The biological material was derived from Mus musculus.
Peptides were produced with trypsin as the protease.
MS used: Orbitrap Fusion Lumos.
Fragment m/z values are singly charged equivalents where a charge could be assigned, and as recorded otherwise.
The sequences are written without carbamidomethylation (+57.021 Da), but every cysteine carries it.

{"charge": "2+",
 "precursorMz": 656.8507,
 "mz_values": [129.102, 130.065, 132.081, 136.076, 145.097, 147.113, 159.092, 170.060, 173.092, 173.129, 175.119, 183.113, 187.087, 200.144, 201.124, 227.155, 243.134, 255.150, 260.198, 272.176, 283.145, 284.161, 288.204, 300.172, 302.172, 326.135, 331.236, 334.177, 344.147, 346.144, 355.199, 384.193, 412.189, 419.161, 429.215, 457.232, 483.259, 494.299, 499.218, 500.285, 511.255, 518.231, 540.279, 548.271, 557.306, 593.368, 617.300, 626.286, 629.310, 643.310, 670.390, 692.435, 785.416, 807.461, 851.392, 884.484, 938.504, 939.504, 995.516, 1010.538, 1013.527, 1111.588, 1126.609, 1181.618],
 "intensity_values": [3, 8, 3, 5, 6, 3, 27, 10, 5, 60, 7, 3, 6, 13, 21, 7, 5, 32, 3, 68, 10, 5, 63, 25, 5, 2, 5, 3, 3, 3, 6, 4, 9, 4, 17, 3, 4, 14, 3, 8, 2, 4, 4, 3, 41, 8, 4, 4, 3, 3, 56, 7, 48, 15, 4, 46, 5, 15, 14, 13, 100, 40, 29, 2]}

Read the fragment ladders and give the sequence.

The neutral mass is 1311.687 Da for the 2+ precursor at m/z 656.8507.

y fragments, read from the C-terminus, starting with one water and one proton (19.018):
y1 175.119: +156.101 = R
y2 288.204: +113.085 = L/I
y4 500.285: +212.081 = possibly D + P
y5 557.306: +57.021 = G
y6 670.390: +113.084 = L/I
y7 785.416: +115.026 = D
y8 884.484: +99.068 = V
y9 1013.527: +129.043 = E
y10 1126.609: +113.082 = L/I
From the end of the y ladder to the whole peptide (MH+): 186.09 = W

Starting from a proton (1.007), the b series reads from the N-terminus:
b2 300.172: +299.165 = possibly L/I + W
b3 429.215: +129.043 = E
b5 643.310: +214.095 = possibly D + V

Partial sequence: WLEVDLG{212.081}LR. Each L may be isoleucine.

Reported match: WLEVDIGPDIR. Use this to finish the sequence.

212.081 = PD (calculated 212.080)
The whole peptide comes to 1311.682 Da, against 1311.687 measured.

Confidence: 99%
Fragment ions:
mz,ion
159.092,immonium W
175.119,y1+
243.134,int. LE
272.176,a2+
288.204,y2+
300.172,b2+
326.135,int. EVD-H2O
344.147,int. EVD
429.215,b3+
457.232,int. LEVD
483.259,y4-NH3+
500.285,y4+
540.279,y5-NH3+
557.306,y5+
643.310,b5+
670.390,y6+
785.416,y7+
884.484,y8+
995.516,y9-H2O+
1013.527,y9+
1126.609,y10+